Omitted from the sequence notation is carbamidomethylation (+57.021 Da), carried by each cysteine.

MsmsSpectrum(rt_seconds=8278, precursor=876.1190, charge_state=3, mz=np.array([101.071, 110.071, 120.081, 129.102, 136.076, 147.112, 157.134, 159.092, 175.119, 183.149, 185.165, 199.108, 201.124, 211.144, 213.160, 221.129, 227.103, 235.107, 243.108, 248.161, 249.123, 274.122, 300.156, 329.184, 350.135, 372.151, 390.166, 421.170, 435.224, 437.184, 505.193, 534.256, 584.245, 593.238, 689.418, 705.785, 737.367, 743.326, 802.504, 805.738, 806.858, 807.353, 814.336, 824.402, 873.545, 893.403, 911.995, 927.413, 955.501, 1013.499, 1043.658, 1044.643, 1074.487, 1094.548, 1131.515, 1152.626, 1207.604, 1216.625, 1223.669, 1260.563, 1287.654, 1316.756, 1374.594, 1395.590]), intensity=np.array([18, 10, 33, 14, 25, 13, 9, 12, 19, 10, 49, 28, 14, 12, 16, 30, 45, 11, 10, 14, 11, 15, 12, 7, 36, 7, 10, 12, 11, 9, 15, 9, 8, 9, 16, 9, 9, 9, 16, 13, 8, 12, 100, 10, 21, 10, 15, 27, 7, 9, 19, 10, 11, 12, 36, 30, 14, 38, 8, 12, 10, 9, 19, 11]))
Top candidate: VIPEYDSPGHSQSWGLAITNLLTK (prob. 0.90)
Modifications: none; Calculated mass: 2625.3439 Da; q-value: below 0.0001; Residues whose order the peaks leave open: V1-I2, P3-E4, Y5-D6, P8-Q12, S13-L16, T19-L22
Assignments:
Q immonium: 101.071
H immonium: 110.071
y1-H2O: 129.102
Y immonium: 136.076
y1: 147.112
W immonium: 159.092
a2: 185.165
b2: 213.160
y2: 248.161
internal ITN: 329.184
internal PEY: 390.166
internal PEYD: 505.193
y6: 689.418
y7: 802.504
y8: 873.545
y17^2: 911.995
y18^2: 955.501
y20^2: 1094.548
y22^2: 1207.604
y12: 1316.756

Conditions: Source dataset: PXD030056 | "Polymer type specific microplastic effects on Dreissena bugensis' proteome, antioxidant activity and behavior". Organism(s): Dreissena rostriformis bugensis. The sample: material: digestive gland. Protease used: trypsin. The measurements were made on Q Exactive HF-X.